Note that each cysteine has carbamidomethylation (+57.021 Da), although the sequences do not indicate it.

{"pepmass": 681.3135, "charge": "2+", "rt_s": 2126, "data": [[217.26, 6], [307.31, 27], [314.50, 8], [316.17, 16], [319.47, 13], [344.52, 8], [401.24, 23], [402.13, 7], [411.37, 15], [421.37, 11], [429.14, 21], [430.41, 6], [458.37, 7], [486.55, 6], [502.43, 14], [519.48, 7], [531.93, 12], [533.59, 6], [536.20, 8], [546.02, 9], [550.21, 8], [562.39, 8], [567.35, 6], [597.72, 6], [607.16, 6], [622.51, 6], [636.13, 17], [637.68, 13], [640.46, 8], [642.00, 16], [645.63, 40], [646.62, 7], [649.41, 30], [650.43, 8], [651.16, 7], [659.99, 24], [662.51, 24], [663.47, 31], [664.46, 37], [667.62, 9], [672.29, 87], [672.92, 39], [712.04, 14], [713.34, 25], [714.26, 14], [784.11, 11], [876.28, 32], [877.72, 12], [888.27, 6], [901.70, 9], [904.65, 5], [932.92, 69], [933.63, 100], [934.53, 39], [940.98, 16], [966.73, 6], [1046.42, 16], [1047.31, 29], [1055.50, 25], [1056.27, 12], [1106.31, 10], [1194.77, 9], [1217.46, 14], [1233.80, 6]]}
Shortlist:
1) APFIGYYQ(+0.98)NCK | leaning
2) APFIGYYQN(+0.98)CK | doubtful
The doubt is over which residue is modified.
Matched peaks for the leading candidate: 307.31 [y2], 421.37 [y3], 550.21 [y4], 713.34 [y5], 876.28 [y6], 933.63 [y7], 1046.42 [y8], 645.63 [y10^2], 316.17 [b3], 429.14 [b4], 649.41 [b6], 1055.50 [b9], 411.37 [b4-H2O], 401.24 [a4], 672.29 [p-H2O^2], 650.43 [b6 iso1], 714.26 [y5 iso1], 934.53 [y7 iso1]

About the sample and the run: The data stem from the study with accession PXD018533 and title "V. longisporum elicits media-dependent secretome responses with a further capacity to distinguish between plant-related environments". Material from Verticillium longisporum was analysed. Sample conditions: strain: Vl43; material: culture supernatant (exoproteome); medium: simulated xylem medium; time: 4 days in test medium after 4 days pre-culture. Protein digestion was performed with trypsin. The peptide ions were fragmented by CID; the mass spectrometer was LTQ Orbitrap Velos. Fragments were measured at unit resolution, so match them within 0.5 m/z.